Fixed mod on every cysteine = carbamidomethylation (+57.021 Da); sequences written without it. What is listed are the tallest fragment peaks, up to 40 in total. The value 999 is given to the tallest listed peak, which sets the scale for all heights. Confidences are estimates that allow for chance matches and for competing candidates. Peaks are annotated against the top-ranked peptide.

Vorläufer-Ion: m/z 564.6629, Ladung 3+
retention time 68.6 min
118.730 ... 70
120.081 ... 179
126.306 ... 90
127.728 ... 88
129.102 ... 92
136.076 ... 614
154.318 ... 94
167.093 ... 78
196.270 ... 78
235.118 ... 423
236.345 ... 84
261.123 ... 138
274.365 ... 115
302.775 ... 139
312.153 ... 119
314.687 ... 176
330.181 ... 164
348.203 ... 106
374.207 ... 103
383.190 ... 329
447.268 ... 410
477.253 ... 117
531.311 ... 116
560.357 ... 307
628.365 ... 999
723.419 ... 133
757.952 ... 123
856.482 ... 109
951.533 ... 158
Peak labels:
628.365,y6
136.076,imm. Y
235.118,b2
447.268,b4
383.190,internal-PVDA
560.357,b5
314.687,y6++
951.533,b8
723.419,b6
312.153,internal-PVD
531.311,y5
856.482,y8
348.203,b3
129.102,y1-H2O
Candidates, best first:
* PHLVIYLDLPVDAVK (confidence 99%)
PTMs: none
Monoisotopic mass: 1690.9658 Da
From protein: NADH dehydrogenase [ubiquinone] 1 alpha subcomplex subunit 10, mitochondrial (ND-42, P91929)
Taxon: Drosophila melanogaster
Residues the ladder does not order: P1-H2, V11-K15

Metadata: The biological material was derived from Drosophila melanogaster. Recorded for this sample: material: flight muscle. Digestion was done with trypsin. Instrument: Q Exactive HF (fragmentation by HCD).